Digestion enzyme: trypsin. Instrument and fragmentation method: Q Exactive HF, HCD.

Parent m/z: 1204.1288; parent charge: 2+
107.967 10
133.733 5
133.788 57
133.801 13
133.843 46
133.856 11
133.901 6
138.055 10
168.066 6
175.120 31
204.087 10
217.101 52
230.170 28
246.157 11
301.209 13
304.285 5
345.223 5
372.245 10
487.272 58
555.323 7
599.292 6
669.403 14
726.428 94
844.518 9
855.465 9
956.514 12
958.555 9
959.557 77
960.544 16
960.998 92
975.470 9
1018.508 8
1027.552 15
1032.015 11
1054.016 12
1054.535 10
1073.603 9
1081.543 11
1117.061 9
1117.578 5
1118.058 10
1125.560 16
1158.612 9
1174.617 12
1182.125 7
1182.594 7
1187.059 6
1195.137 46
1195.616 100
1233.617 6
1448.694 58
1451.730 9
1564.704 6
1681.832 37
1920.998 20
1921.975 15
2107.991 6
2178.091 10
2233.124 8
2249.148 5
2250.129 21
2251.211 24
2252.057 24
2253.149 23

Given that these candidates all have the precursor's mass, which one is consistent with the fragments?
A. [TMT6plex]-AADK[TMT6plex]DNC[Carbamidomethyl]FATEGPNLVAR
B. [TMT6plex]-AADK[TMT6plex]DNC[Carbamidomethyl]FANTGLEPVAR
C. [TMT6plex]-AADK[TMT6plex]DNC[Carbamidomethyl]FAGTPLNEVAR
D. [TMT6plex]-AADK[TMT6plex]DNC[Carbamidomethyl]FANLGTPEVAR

Candidate A. Looking at matched b and y ions, we get 28 for A, 23 for B, 23 for C and 23 for D.

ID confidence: 99%
Labelled peaks: 175.120 [y1] | 230.170 [intact tag] | 246.157 [y2] | 301.209 [b1] | 345.223 [y3] | 372.245 [b2] | 487.272 [b3] | 555.323 [y5-NH3] | 669.403 [y6] | 726.428 [y7] | 844.518 [b4] | 855.465 [y8] | 956.514 [y9] | 959.557 [b5] | 960.998 [y15²⁺] | 975.470 [b14²⁺] | 1018.508 [y16²⁺] | 1027.552 [y10] | 1032.015 [b15²⁺] | 1054.016 [y17²⁺] | 1073.603 [b6] | 1081.543 [b16²⁺] | 1117.061 [b17²⁺] | 1174.617 [y11] | 1195.137 [precursor-H2O²⁺] | 1195.616 [precursor-NH3²⁺] | 1233.617 [b7] | 1448.694 [y13] | 1451.730 [b9] | 1681.832 [b11] | 1920.998 [y15] | 2233.124 [b17]